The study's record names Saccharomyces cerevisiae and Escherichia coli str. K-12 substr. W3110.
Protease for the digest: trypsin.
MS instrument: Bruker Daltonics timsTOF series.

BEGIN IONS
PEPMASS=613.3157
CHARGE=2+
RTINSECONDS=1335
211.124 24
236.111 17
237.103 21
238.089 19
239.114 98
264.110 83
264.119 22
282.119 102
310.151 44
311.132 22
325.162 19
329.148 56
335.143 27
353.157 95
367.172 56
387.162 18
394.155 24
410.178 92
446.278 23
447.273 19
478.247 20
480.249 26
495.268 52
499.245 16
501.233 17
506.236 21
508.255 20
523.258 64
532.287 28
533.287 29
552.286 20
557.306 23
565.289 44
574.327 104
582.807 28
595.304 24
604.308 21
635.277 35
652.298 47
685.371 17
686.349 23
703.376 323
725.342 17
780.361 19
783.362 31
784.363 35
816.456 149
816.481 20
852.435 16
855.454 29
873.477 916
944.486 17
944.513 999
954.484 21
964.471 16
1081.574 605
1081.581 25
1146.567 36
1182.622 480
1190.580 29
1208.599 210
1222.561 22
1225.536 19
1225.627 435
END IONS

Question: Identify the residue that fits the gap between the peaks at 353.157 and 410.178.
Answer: The match is glycine (G): gap 57.021, residue mass 57.021.

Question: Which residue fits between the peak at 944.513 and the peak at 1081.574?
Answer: Gap of 137.061 observed, consistent with residue mass 137.059 for histidine (H).

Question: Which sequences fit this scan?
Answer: [Carbamyl]-THAGIEQAISR 85%

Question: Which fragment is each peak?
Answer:
b2-H2O: 264.110
b2: 282.119
internal-EQA-H2O: 311.132
a3: 325.162
internal-EQA: 329.148
b3-H2O: 335.143
b3: 353.157
b4: 410.178
y4: 446.278
a5: 495.268
b5: 523.258
y10-H2O++: 532.287
y5-NH3: 557.306
y5: 574.327
prec-H2O++: 604.308
b6: 652.298
y6-H2O: 685.371
y6-NH3: 686.349
y6: 703.376
b7: 780.361
y7: 816.456
y8-H2O: 855.454
y8: 873.477
y9: 944.513
b9: 964.471
y10: 1081.574
prec: 1225.627

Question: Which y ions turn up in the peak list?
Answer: y4, y5, y6, y7, y8, y9 and y10.

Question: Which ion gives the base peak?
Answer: The ion observed at m/z 944.513 is y9. It represents the last 9 residues (AGIEQAISR), charge 1+.

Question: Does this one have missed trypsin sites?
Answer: None.

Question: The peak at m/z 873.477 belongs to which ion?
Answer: mz=873.477; ion=y8; description=the last 8 residues (GIEQAISR), charge 1+